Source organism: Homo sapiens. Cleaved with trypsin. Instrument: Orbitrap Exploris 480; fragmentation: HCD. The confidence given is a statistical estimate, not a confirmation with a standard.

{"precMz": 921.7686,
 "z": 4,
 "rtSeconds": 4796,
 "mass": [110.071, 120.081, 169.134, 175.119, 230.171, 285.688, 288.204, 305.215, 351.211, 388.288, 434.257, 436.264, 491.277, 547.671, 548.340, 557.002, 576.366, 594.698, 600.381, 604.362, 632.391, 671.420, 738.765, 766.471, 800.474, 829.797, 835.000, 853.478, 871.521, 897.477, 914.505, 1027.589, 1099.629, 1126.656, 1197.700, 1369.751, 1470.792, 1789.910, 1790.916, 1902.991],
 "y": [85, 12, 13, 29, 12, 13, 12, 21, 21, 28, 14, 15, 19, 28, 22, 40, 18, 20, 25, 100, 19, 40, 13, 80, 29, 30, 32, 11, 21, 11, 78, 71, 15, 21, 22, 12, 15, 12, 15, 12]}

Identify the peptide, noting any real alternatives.
#1 (+304.21)-EGLPVALDK(+304.21)HILGFDTGDAVLNEAAQILR, 99%

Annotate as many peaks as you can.
110.071: H immonium | 120.081: F immonium | 175.119: y1 | 288.204: y2 | 305.215: tag ion | 434.257: b1 | 491.277: b2 | 548.340: int. DK(+304.21) | 557.002: b10+++ | 576.366: a3 | 594.698: b11+++ | 600.381: y5 | 604.362: b3 | 632.391: b12+++ | 671.420: y6 | 738.765: b15+++ | 766.471: b9++ | 829.797: b18+++ | 835.000: b10++ | 853.478: b19+++ | 871.521: b6 | 897.477: y8-NH3 | 914.505: y8 | 1027.589: y9 | 1099.629: b8 | 1126.656: y10 | 1197.700: y11 | 1369.751: y13 | 1470.792: y14 | 1789.910: y17 | 1790.916: y17 M+1 | 1902.991: y18

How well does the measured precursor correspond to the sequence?
Computed m/z 921.7709, giving -2.5 ppm error.